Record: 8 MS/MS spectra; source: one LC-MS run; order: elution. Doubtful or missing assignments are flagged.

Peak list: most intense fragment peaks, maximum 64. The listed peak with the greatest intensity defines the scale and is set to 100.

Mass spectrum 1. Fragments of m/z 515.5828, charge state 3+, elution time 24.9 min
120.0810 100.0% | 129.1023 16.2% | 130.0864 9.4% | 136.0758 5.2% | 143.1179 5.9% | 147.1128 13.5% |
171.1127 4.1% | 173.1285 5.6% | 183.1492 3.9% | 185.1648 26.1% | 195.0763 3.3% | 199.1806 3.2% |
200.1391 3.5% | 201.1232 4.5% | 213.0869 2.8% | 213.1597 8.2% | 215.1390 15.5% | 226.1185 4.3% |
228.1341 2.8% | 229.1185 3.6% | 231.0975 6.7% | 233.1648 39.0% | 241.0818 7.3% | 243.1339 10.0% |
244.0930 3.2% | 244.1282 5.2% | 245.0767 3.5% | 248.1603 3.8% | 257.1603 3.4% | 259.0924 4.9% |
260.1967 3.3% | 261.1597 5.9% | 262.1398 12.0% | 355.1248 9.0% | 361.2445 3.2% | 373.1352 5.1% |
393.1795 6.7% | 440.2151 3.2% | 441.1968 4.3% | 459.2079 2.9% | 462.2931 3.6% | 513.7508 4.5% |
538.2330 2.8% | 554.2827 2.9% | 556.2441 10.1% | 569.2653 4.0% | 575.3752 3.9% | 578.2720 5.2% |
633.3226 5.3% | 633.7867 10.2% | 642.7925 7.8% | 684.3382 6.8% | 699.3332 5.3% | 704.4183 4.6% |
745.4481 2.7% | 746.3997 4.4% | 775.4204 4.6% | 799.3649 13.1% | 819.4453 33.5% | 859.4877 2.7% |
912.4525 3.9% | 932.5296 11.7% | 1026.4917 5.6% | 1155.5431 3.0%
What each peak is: 120.0810 immonium F, 129.1023 y1-H2O+, 147.1128 y1+, 633.7867 b9-H2O++, 130.0864 y1-NH3+, 642.7925 b9++, 684.3382 y5+, 261.1597 y2+, 244.1282 y2-NH3+, 136.0758 immonium Y, 569.2653 b8++, 538.2330 EFFN internal
Top candidate: YKDYYKEFFNK
Match confidence: 0.15
Alternatives: FIEENPNIYDIR plus a sodium ion in place of a proton (+21.982 Da), site not determined (prob. 0.15); something else (prob. 0.70)
Another sequence also explains some of the peaks.

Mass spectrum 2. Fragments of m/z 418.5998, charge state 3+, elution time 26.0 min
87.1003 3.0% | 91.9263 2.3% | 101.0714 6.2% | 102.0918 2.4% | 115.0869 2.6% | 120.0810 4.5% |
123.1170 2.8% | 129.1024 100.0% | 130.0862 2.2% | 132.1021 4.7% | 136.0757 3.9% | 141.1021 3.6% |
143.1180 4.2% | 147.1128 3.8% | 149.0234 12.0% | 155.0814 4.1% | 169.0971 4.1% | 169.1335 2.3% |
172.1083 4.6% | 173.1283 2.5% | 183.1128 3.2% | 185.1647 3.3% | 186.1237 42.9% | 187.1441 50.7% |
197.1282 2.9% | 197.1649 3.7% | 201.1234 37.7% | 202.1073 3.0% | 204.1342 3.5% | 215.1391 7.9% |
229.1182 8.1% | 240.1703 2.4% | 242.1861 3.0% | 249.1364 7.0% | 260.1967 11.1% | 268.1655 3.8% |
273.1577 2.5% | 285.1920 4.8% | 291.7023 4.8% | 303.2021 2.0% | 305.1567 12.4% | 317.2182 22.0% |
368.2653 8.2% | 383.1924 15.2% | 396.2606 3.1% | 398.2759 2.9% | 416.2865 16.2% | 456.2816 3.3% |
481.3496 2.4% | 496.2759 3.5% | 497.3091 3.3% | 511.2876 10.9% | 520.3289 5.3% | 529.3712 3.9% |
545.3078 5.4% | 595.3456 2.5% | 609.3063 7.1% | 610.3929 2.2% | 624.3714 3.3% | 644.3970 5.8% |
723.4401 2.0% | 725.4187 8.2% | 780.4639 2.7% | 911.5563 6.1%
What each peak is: 187.1441 a2+, 317.2182 y3+, 416.2865 y4+, 383.1924 PGID internal, 260.1967 y2+, 725.4187 b7+, 215.1391 b2+, 911.5563 y9+, 644.3970 y6+, 520.3289 y10++, 285.1920 VGK internal, 132.1021 y1+, 529.3712 y5+, 268.1655 PGI internal, 496.2759 PGIDL internal, 497.3091 b5+, 456.2816 y9++, 396.2606 LKPG internal, 242.1861 y2-H2O+, 398.2759 y4-H2O+, 197.1282 b2-H2O+, 595.3456 PGIDLV internal, 610.3929 b6+
Top candidate: TLKPGIDLVGKL
Match confidence: 0.99
Alternatives: none

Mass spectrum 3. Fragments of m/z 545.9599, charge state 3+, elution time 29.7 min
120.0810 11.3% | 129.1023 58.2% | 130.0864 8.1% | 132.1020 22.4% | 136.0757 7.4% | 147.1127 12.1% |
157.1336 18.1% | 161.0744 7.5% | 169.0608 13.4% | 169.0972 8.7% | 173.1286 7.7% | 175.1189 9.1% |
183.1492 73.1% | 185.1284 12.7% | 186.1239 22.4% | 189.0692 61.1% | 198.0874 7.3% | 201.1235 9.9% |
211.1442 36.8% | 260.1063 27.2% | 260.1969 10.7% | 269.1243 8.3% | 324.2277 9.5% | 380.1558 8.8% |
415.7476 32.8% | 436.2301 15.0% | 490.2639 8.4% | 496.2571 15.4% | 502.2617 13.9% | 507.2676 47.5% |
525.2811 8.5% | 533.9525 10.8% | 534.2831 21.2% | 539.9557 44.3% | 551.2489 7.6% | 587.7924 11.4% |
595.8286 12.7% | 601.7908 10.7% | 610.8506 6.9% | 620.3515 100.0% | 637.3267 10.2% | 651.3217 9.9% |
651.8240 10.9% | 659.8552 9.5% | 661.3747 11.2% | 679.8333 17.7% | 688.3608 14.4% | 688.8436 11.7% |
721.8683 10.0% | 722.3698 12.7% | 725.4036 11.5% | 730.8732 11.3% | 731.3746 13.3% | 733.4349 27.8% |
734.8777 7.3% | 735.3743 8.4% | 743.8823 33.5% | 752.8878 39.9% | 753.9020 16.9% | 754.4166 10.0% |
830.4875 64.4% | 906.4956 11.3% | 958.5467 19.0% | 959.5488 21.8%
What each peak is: 539.9557 p-H2O+++, 752.8878 b15++, 743.8823 b15-H2O++, 132.1020 y1+, 679.8333 b14-H2O++, 169.0608 b2-H2O+, 688.8436 b14++, 725.4036 y14++, 661.3747 y12++, 651.8240 b13-H2O++ isotope, 601.7908 b12-H2O++, 260.1969 y2+, 754.4166 b8+, 651.3217 b13-H2O++, 490.2639 y9++, 610.8506 y11++
Top candidate: EGGATLKPSIDLVGKI and a calcium ion in place of two protons (+37.947 Da), position not fixed by the fragments
Match confidence: 0.90
Alternatives: none

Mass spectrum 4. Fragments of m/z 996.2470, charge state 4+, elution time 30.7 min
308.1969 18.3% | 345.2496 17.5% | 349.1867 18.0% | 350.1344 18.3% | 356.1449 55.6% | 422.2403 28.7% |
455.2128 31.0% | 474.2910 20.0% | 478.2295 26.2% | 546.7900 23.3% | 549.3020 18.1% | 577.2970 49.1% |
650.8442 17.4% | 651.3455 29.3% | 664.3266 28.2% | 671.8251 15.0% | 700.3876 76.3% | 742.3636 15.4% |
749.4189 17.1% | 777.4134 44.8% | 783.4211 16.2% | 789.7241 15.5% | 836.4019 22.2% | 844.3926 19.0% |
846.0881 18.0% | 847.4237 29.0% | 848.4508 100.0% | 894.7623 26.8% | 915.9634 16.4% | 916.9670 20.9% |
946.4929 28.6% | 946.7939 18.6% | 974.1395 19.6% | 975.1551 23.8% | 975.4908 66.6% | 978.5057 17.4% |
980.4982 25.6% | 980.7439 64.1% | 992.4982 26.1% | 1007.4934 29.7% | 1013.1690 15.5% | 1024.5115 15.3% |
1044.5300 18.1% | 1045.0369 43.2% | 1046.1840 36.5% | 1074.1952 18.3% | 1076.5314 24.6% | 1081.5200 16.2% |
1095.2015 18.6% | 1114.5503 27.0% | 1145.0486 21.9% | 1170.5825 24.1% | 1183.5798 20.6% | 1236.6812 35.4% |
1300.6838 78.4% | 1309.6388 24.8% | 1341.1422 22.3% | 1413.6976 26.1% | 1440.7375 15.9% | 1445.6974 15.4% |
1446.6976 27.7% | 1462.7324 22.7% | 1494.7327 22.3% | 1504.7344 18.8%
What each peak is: 848.4508 b8+, 700.3876 y6+, 356.1449 PEE internal, 577.2970 b5+, 777.4134 b7+, 455.2128 PEEV internal, 847.4237 y7+, 422.2403 PPLN internal, 946.4929 y8+, 664.3266 b6+, 1114.5503 b20++, 478.2295 b4+, 546.7900 b10++, 474.2910 y4+, 350.1344 GYE internal, 308.1969 PPL internal, 549.3020 a5+, 349.1867 b3+, 345.2496 y3+, 749.4189 a7+, 915.9634 b17++, 783.4211 y7-CH4SO+
Top candidate: KGYEVSLAFPPLNYGGHPYHHLGMPGTIVM[+15.9949]PEEVVK as its M+2 isotope
Match confidence: 0.65
Alternatives: KGYEVSLAFPPLN[+0.9840]YGGHPYHHLGMPGTIVM[+15.9949]PEEVVK as its M+1 isotope (prob. 0.20)
The extra dalton could be deamidation or an isotope peak.

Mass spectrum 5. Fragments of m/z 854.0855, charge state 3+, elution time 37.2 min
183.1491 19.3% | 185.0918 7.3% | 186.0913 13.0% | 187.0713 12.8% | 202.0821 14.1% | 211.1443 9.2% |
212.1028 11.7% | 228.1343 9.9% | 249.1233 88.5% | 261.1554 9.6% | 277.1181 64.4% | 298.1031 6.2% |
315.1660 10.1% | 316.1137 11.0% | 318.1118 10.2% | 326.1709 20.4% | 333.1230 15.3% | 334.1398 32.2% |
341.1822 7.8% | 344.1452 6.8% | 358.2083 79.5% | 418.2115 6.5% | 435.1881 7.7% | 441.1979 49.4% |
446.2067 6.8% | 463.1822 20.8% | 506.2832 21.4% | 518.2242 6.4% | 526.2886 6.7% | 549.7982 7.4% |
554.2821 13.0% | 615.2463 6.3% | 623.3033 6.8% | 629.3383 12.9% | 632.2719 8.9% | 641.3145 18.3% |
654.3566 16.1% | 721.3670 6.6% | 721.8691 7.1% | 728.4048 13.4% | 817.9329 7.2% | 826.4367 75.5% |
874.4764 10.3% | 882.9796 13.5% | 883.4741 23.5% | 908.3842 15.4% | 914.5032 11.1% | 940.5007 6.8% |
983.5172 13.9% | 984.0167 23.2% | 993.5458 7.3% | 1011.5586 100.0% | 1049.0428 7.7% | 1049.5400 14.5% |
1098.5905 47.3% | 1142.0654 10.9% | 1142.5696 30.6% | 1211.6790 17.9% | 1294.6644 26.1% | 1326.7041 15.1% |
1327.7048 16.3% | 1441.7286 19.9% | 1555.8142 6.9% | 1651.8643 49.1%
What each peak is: 1011.5586 y9+, 249.1233 a2+, 358.2083 y3+, 826.4367 y15++, 277.1181 b2+, 441.1979 PIDD internal, 1651.8643 y15+, 1098.5905 y10+, 334.1398 b3+, 1142.5696 y21++ isotope, 883.4741 y16++ isotope, 984.0167 y18++ isotope, 506.2832 y9++, 463.1822 b4+, 326.1709 PID internal, 1441.7286 y13+, 183.1491 LP-CO internal, 641.3145 PIDDLS internal, 1211.6790 y11+, 1327.7048 y12+ isotope, 654.3566 PSVVRD internal, 908.3842 b8+, 333.1230 MSN internal, 1326.7041 y12+, 1049.5400 y19++ isotope, 202.0821 SN internal, 983.5172 y18++, 882.9796 y16++, 728.4048 y6+, 554.2821 PIDDL internal, 629.3383 y5+, 187.0713 EG internal, 212.1028 PN internal, 914.5032 y8+, 316.1137 EGE internal, 1142.0654 y21++, 318.1118 GEM internal, 315.1660 SNL internal, 228.1343 NL internal, 261.1554 y2+, 211.1443 LP internal, 341.1822 y3-NH3+, 1049.0428 y19++, 435.1881 a4+, 549.7982 y10++, 185.0918 SP internal, 993.5458 y9-H2O+, 721.8691 y13++ isotope, 344.1452 IDD internal, 446.2067 MSNL internal, 721.3670 y13++, 298.1031 EGE-H2O internal
Top candidate: FEGEMSNLPIDDLSPSVVRDPNK as its M+1 isotope
Match confidence: 0.98
Alternatives: none

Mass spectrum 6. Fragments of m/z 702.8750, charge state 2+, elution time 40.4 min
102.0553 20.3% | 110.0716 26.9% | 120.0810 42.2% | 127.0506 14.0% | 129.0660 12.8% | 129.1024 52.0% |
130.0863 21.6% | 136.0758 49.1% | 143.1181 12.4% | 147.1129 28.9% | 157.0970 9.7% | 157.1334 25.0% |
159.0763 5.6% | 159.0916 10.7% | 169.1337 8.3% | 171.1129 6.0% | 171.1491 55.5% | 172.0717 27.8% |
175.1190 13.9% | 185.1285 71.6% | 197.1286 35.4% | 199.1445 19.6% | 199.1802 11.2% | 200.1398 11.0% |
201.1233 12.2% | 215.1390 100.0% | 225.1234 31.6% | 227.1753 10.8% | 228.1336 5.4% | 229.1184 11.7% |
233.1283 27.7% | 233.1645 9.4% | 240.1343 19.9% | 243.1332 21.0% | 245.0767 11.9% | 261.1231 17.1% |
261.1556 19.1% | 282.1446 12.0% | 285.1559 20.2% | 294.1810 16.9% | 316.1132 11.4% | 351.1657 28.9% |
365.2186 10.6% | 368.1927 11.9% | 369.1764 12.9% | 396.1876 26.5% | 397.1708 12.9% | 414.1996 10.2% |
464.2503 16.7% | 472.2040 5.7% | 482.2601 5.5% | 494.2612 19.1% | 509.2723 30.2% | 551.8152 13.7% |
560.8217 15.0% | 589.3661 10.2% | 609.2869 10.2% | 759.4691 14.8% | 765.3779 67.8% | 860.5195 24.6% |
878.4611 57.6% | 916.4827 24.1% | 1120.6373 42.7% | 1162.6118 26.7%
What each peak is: 215.1390 a2+, 765.3779 y7+, 878.4611 y8+, 129.1024 y1-H2O+, 120.0810 immonium F, 225.1234 b2-H2O+, 509.2723 b5-H2O+, 147.1129 y1+, 1162.6118 y11+, 396.1876 b4-H2O+, 130.0863 y1-NH3+, 243.1332 b2+, 102.0553 a1+, 285.1559 IGN internal, 494.2612 y4+, 294.1810 y2+, 397.1708 b4-NH3+, 282.1446 b3-H2O+, 316.1132 N[+0.9840]EA internal, 365.2186 y3+, 414.1996 b4+, 609.2869 y5+
Top candidate: EIGNILGVN[+0.9840]EAFK
Match confidence: 0.99
Alternatives: none

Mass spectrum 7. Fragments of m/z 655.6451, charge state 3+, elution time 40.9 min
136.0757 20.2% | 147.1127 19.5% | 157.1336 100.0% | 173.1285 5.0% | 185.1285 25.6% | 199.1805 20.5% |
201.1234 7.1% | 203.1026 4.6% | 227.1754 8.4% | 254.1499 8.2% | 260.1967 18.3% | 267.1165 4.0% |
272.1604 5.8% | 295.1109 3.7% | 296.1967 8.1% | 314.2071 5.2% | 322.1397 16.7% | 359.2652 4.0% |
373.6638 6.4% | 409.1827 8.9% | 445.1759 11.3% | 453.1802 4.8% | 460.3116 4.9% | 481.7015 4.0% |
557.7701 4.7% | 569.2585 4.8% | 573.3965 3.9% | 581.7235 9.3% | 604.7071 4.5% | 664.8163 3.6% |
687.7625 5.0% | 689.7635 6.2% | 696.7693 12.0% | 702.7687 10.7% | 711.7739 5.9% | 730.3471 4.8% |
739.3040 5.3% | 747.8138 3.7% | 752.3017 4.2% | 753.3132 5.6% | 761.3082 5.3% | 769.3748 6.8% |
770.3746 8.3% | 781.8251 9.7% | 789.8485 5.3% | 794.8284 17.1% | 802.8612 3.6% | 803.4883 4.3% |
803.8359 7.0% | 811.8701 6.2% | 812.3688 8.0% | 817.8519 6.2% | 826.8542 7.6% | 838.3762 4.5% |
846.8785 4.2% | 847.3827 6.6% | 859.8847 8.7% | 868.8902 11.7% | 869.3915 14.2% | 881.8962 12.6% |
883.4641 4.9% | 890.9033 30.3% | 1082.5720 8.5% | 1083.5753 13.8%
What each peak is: 157.1336 a2+, 890.9033 y16++, 185.1285 b2+, 136.0757 immonium Y, 147.1127 y1+, 260.1967 y2+, 322.1397 SAY internal, 881.8962 y16-H2O++, 254.1499 b3-H2O+, 296.1967 LTV-H2O internal, 812.3688 y14++ isotope, 201.1234 IS internal, 847.3827 y15++, 811.8701 y14++, 272.1604 b3+, 314.2071 LTV internal, 173.1285 IS-CO internal, 460.3116 y4+, 453.1802 SAYM internal, 838.3762 y15-H2O++, 803.4883 y7+, 359.2652 y3+, 267.1165 YM-CO internal, 573.3965 y5+, 295.1109 YM internal, 802.8612 y14-H2O++, 664.8163 y12++
Top candidate: AISAYMVDTGDTELTVLK with a calcium ion in place of two protons (+37.947 Da) (unlocalised)
Match confidence: 0.90
Alternatives: none

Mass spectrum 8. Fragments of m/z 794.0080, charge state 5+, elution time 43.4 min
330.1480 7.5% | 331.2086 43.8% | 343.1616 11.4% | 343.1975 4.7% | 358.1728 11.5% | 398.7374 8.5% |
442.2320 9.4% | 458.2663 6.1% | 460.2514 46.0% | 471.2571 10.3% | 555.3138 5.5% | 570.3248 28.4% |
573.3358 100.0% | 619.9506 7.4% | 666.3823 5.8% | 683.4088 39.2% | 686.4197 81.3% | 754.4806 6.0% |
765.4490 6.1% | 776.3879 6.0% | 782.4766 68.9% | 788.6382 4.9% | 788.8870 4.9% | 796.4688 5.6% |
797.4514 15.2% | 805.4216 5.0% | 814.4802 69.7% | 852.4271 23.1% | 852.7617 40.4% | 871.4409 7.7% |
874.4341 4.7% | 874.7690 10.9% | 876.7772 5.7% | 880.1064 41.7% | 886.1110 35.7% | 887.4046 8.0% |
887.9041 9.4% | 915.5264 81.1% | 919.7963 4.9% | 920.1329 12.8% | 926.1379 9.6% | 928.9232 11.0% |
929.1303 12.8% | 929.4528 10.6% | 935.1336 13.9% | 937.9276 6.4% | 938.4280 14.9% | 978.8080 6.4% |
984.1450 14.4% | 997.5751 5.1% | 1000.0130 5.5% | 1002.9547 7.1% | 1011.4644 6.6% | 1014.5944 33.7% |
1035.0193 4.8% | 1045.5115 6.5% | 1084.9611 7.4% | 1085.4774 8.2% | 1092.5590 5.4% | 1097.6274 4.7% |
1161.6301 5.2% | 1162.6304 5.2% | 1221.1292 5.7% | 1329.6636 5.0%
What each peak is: 573.3358 y5+, 686.4197 y6+, 915.5264 y8+, 814.4802 y7+, 782.4766 b7+, 460.2514 y4+, 331.2086 y3+, 852.7617 b24+++ isotope, 683.4088 b6+, 886.1110 b25+++, 1014.5944 y9+, 570.3248 b5+, 852.4271 b24+++, 797.4514 y7-NH3+, 984.1450 b27+++, 935.1336 b26+++, 358.1728 b3+, 343.1616 NDI internal, 471.2571 b4+, 442.2320 NDIV internal, 398.7374 y7-H2O++, 458.2663 y8++, 765.4490 b7-NH3+, 776.3879 b22+++, 754.4806 a7+, 666.3823 b6-NH3+, 796.4688 y7-H2O+, 1162.6304 y10+ isotope, 1161.6301 y10+, 997.5751 y9-NH3+, 343.1975 TQI internal, 1097.6274 y10-CH4SO+
Top candidate: KNDIVLVPIGC[+57.0215]TENHGLHANSGLDTFM[+15.9949]VTQILEGVR as its M+2 isotope
Match confidence: 0.50
Alternatives: KNDIVLVPIGC[+57.0215]TEN[+0.9840]HGLHANSGLDTFM[+15.9949]VTQILEGVR as its M+1 isotope (prob. 0.25); KNDIVLVPIGC[+57.0215]TENHGLHAN[+0.9840]SGLDTFM[+15.9949]VTQILEGVR as its M+1 isotope (prob. 0.20)
The extra dalton could be deamidation or an isotope peak.

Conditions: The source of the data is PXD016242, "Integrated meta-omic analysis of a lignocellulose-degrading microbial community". enzyme=trypsin. The measurements used Q Exactive as the mass spectrometer and HCD for fragmentation.